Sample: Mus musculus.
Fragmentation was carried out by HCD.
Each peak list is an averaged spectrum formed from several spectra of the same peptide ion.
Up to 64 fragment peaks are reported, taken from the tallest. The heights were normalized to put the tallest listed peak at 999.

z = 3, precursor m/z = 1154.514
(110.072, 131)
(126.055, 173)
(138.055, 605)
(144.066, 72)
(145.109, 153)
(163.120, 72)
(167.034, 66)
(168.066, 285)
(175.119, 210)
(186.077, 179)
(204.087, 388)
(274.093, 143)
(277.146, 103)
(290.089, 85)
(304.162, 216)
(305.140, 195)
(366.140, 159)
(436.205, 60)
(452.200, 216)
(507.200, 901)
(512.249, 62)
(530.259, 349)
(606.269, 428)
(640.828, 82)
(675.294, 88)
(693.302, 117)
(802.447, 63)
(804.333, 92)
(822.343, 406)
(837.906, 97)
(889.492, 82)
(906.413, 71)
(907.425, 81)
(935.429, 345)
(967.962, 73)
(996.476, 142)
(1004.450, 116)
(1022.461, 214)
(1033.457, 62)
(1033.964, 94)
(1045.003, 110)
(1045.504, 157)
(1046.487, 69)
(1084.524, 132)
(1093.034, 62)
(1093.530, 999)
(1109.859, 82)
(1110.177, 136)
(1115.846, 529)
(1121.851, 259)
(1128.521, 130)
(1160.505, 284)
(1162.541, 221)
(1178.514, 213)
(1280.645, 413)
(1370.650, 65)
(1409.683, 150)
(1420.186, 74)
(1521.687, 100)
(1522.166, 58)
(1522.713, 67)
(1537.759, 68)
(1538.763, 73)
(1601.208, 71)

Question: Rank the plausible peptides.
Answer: (itraq4)-C(cam)SDVSELSSS(ph)PPGPYHQEPYMSK(itraq4)PEER - 0.90 or (itraq4)-C(cam)SDVSELSS(ph)SPPGPYHQEPYMSK(itraq4)PEER - 0.05
Same sequence; the site is what is uncertain.

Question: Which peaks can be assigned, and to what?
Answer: 175.119 is y1, 304.162 is y2, 530.259 is y4, 889.492 is y6, 1280.645 is y9, 640.828 is y9²⁺, 1409.683 is y10, 1537.759 is y11, 837.906 is y12²⁺, 967.962 is y14²⁺, 996.476 is y15²⁺, 1045.003 is y16²⁺, 1093.530 is y17²⁺, 305.140 is b1, 507.200 is b3, 606.269 is b4, 693.302 is b5, 822.343 is b6, 935.429 is b7, 1022.461 is b8, 512.249 is y4-H2O, 1084.524 is y17-H2O²⁺, 675.294 is b5-H2O, 804.333 is b6-H2O, 1004.450 is b8-H2O, 1178.514 is b10-H3PO4, 277.146 is a1, 907.425 is a7, 1121.851 is p-H3PO4³⁺, 110.072 is imm H, 145.109 is tag ion, 1045.504 is y16²⁺ iso1, 1538.763 is y11 iso1

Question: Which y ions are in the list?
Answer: y1, y2, y4, y6, y9, y10, y11, y12, y14, y15, y16 and y17.

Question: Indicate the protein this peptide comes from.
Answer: 5'-AMP-activated protein kinase subunit beta-1 (Prkab1, Q9R078), residues 173 to 199.

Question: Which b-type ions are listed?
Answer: b1, b3, b4, b5, b6, b7 and b8.

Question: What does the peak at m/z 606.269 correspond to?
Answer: m/z 606.269: b4, the first 4 residues (CSDV), charge 1+.